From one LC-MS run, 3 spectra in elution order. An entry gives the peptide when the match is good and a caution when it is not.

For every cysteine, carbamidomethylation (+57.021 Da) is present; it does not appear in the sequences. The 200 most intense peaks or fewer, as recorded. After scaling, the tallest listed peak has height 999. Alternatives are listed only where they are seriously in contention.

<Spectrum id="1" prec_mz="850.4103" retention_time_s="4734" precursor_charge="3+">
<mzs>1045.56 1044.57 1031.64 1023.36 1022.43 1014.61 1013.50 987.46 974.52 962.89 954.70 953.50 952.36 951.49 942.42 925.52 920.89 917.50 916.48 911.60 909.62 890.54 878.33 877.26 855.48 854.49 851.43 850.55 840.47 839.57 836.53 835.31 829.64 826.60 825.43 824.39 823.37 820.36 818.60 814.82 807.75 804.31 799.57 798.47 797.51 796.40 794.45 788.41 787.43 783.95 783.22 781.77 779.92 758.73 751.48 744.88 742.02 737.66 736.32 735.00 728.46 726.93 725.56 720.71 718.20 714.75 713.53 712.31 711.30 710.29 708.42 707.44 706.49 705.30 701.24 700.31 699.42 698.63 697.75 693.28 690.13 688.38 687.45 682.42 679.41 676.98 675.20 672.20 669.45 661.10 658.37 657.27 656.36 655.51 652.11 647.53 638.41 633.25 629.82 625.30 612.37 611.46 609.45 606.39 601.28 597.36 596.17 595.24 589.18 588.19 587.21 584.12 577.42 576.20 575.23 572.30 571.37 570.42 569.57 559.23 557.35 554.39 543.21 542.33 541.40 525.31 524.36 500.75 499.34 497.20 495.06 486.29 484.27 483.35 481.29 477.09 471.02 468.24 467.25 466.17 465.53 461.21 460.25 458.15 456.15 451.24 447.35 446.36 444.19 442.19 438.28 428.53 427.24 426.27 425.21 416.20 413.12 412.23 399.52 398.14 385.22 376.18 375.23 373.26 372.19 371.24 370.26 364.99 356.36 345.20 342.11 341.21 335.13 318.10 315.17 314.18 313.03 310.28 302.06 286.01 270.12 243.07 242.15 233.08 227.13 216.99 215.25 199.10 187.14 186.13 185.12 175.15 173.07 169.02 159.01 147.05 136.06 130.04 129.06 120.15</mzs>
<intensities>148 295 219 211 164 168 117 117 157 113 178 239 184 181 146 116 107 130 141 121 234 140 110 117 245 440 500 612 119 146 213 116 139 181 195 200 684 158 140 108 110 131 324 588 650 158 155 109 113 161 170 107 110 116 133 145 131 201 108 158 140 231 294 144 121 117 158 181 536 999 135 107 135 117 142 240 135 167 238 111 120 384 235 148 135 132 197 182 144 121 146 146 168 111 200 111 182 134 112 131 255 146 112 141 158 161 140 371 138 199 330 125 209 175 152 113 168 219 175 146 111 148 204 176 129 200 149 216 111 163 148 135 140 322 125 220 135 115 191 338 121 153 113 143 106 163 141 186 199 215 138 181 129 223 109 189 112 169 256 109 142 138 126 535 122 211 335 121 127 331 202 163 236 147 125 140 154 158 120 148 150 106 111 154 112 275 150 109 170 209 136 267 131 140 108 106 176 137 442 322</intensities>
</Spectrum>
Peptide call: AGKLIELEVADATTDAQIDEMCR
Confidence: 99%
Theoretical neutral mass: 2548.2149 Da
Precursor mass error: -2.3 ppm
Matched intensity: 19%
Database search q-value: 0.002
Order not fixed by the main ion series: A1-G2, K3-L4, A10-D15
Peak assignments:
129.06 b(2)
175.15 y(1)
335.13 y(2)
370.26 b(4)
466.17 y(3)
483.35 b(5)
484.27 b(5) M+1
595.24 y(4)
596.17 y(4) M+1
612.37 b(6)
710.29 y(5)
711.30 y(5) M+1
725.56 b(7)
823.37 y(6)
824.39 y(6) M+1
854.49 b(8)
855.48 b(8) M+1
951.49 y(7)
953.50 b(9)
954.70 b(9) M+1
1022.43 y(8)

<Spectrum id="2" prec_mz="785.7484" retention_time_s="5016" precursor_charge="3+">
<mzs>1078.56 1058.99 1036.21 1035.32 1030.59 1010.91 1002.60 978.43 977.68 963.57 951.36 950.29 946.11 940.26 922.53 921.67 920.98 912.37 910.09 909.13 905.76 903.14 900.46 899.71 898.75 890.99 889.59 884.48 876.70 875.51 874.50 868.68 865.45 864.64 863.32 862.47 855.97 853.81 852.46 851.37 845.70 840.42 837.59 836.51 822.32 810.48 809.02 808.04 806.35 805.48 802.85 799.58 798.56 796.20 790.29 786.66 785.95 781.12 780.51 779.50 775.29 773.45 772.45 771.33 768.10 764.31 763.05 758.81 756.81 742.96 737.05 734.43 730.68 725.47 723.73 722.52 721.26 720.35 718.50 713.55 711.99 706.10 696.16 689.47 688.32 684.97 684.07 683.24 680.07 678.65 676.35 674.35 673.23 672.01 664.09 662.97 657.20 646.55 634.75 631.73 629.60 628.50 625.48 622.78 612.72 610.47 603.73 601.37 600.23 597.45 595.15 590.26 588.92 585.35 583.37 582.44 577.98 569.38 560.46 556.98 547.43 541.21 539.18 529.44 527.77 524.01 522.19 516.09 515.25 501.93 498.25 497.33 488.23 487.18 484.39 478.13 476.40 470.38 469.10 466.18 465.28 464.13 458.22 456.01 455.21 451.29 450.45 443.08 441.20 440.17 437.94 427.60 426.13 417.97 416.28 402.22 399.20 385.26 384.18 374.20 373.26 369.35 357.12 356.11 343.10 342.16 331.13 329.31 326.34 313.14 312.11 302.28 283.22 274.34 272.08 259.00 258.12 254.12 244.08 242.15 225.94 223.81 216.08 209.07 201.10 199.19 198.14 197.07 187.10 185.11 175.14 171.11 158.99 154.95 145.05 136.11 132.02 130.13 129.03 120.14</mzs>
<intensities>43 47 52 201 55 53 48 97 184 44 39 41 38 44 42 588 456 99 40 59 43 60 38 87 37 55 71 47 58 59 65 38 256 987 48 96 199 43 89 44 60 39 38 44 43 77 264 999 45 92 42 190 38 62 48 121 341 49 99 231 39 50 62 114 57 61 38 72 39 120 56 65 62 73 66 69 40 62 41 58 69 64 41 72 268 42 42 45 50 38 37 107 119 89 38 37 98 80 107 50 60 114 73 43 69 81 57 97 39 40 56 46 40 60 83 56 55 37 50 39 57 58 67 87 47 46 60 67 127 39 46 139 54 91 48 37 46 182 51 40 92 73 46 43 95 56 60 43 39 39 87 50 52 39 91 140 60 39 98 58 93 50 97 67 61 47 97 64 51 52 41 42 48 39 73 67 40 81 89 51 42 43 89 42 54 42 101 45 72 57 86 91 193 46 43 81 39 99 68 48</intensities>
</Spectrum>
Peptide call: ASGADIILGNTYHLMLRPGAER
Confidence: 99%
Theoretical neutral mass: 2354.2165 Da
Precursor mass error: +2.9 ppm
Matched intensity: 28%
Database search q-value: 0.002
Order not fixed by the main ion series: A1-S2, G9-T11, Y12-L14, M15-R17, P18-E21
Peak assignments:
136.11 imm(Y)
158.99 b(2)
175.14 y(1)
198.14 b(3)-H2O
216.08 b(3)
357.12 y(3)-H2O
384.18 b(5)-H2O
402.22 b(5)
465.28 y(8)²⁺
497.33 b(6)-H2O
498.25 b(6)-H2O M+1
515.25 b(6)
529.44 y(5)
628.50 b(7)
629.60 b(7) M+1
672.01 y(11)²⁺
779.50 y(13)²⁺ or b(15)²⁺
808.04 y(14)²⁺
864.64 y(15)²⁺
920.98 y(16)²⁺
977.68 y(17)²⁺
1035.32 y(18)²⁺

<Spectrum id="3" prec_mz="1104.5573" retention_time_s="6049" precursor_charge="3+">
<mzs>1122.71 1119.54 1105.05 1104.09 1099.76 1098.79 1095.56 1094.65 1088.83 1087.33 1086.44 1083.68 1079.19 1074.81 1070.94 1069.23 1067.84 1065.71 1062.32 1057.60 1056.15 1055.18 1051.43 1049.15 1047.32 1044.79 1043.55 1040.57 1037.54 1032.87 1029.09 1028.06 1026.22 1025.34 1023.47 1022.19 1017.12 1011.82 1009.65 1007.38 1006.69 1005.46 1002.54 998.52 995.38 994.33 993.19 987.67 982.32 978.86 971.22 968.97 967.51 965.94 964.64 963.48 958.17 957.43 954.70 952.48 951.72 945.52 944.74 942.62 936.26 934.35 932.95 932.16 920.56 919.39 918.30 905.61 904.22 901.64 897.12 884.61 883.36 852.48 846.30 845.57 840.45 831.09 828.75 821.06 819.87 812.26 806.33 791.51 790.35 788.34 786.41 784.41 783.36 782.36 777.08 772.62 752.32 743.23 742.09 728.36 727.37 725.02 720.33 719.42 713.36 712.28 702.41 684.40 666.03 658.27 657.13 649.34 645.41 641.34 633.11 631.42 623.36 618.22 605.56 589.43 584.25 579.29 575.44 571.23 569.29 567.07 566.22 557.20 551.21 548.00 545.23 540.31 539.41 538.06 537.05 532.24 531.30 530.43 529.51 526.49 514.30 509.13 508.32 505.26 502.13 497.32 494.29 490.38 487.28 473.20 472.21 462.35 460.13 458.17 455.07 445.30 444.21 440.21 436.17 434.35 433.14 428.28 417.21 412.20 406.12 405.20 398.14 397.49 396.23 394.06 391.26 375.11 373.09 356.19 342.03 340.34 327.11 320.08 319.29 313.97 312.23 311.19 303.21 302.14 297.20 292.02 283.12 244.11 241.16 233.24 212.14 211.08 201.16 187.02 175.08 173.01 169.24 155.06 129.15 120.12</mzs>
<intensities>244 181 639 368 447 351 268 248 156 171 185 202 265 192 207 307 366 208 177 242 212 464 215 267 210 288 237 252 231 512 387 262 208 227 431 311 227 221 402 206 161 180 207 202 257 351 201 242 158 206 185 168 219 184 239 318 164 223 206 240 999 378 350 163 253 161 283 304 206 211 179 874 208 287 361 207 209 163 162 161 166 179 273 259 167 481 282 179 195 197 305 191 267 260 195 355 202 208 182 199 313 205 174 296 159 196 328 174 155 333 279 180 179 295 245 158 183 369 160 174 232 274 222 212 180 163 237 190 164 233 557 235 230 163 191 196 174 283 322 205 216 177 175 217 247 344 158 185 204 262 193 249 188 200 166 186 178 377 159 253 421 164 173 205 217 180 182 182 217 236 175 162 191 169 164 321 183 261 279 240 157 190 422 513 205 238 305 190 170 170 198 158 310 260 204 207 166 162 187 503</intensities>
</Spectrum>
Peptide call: unassigned

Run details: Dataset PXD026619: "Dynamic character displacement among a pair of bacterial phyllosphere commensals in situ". Organisms in this study: Rhizobium sp. Leaf68 and Sphingomonas sp. Leaf257. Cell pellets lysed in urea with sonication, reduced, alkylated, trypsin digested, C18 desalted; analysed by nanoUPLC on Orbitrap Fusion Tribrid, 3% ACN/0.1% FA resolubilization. The peptides result from digestion with trypsin. Mass spectrometer: Orbitrap Fusion. Fragmentation method: HCD. Fragments were measured at unit resolution, so match them within 0.5 m/z.